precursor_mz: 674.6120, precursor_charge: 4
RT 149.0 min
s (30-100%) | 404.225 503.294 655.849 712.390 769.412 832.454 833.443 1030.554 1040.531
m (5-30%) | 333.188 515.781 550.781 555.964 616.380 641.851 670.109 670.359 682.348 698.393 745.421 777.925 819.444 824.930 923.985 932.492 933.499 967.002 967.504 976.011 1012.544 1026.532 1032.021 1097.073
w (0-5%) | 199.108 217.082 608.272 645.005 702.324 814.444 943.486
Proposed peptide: GLDRMEERLPILNQPTSEIVASAR
Confidence: 99%
Alternative assignments: none close
Mass error: +2.4 ppm | Bonds covered: 13 of 23 | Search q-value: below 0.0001 | Protein's organism: Mus musculus | Precursor neutral mass: 2694.419 Da | Order taken from the database: G1-E6, E7-L9, P10-I11, S22-R24
Annotation: internal PT at 199.108 | internal SE at 217.082 | y3+ at 333.188 | y4+ at 404.225 | y5+ at 503.294 | y10++ at 515.781 | b9++ at 550.781 | b14+++ at 555.964 | y6+ at 616.380 | b11++ at 655.849 | prec-H2O++++ at 670.109 | prec-NH3++++ at 670.359 | b6+ at 702.324 | b12++ at 712.390 | y7+ at 745.421 | b13++ at 769.412 | y8-H2O+ at 814.444 | b14-NH3++ at 824.930 | y8+ at 832.454 | b14++ at 833.443 | b16-NH3++ at 923.985 | b16++ at 932.492 | y9+ at 933.499 | b17-H2O++ at 967.002 | b17-NH3++ at 967.504 | b17++ at 976.011 | y10-H2O+ at 1012.544 | y10+ at 1030.554 | b18-NH3++ at 1032.021 | b18++ at 1040.531 | b19++ at 1097.073

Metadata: Source species: Mus musculus. The sample: material: primary hepatocytes; genotype: liver-specific Cluh knockout. Peptides were generated by digestion with trypsin. MS/MS on Q Exactive, fragmentation by HCD.